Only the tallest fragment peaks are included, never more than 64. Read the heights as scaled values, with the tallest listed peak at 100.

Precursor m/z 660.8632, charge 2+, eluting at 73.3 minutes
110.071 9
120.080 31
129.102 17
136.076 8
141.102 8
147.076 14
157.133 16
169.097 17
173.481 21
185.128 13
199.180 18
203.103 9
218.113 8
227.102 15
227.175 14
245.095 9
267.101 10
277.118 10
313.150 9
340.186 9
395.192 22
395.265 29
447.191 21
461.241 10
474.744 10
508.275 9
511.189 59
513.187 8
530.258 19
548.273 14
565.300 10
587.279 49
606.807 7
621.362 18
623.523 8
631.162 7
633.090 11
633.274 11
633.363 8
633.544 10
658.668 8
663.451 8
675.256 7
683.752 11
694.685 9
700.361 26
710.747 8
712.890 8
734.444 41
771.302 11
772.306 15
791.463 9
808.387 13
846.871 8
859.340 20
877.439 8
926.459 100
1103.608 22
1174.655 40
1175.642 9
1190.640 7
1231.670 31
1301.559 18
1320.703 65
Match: LLPAPELGPSQAGA (99%)
Mods: none | Monoisotopic mass: 1319.7085 Da | Explained intensity: 45% | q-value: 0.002 | Species: Homo sapiens | Residues whose order the peaks leave open: P3-A4, P5-E6, P9-Q11
Marked peaks: {"147.076": "y(2)", "199.180": "a(2)", "218.113": "y(3)", "227.175": "b(2)", "313.150": "int(PSQ)", "340.186": "int(PEL)", "395.192": "int(PAPE)", "395.265": "b(4)", "508.275": "int(PAPEL)", "530.258": "y(6)", "565.300": "int(PAPELG)", "587.279": "y(7)", "621.362": "b(6)", "700.361": "y(8)", "734.444": "b(7)", "791.463": "b(8)", "926.459": "y(10)", "1103.608": "b(11)", "1174.655": "b(12)", "1231.670": "b(13)"}

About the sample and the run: The sample was obtained from Homo sapiens. Experimental condition: run type: fraction series; strain: SK-N-MC expressing HLA-A*02:01; material: cells; health: Ewing sarcoma; treatment: untreated; extract: HLA class I peptides (bb7.2 immunoprecipitation); fraction: 9. No protease was added before measurement. Which instrument? Orbitrap Fusion.